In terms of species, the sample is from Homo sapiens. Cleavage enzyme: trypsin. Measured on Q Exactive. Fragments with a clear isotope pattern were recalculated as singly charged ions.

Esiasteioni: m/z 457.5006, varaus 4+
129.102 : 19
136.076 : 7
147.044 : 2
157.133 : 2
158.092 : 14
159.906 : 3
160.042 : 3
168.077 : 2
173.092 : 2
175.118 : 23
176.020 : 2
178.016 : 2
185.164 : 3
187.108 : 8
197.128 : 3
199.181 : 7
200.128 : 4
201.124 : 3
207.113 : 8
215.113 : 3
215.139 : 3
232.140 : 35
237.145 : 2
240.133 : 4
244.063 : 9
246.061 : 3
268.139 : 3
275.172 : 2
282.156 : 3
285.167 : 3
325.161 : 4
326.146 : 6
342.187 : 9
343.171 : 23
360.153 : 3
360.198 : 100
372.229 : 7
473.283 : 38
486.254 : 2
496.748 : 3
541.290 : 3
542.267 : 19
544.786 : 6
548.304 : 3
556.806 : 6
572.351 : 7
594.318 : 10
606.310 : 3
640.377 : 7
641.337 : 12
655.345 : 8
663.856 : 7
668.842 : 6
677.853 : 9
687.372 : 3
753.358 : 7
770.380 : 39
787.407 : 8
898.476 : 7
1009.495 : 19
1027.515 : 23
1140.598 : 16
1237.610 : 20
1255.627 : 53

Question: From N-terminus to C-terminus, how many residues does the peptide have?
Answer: The peptide is 15 residues long.

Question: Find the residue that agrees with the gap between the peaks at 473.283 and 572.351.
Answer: Observed difference: 99.068. Matching residue: valine (V). Residue mass: 99.068.

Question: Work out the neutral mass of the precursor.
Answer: 1825.973 Da, which is the difference m/z − 1.00728 multiplied by 4.

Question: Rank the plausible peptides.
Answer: QRQEVEKELDVLQGR
Posterior probability: 99%

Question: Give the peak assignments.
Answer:
175.118: y1
232.140: y2
360.198: y3
473.283: y4
237.145: y4^2+
572.351: y5
687.372: y6
285.167: b2
542.267: b4
641.337: b5
770.380: b6
898.476: b7
1027.515: b8
1140.598: b9
1255.627: b10
677.853: b11^2+
158.092: y1-17
215.113: y2-17
342.187: y3-18
268.139: b2-17
753.358: b6-17
1009.495: b8-18
1237.610: b10-18
668.842: b11-18^2+
486.254: int EVEK

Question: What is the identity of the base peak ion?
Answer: The ion at m/z 360.198 is y3, corresponding to the last 3 residues (QGR), charge 1+.

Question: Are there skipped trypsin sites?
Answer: Cleavage did not occur after R2 and K7; the total is 2.

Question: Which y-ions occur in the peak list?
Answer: y1, y2, y3, y4, y5 and y6.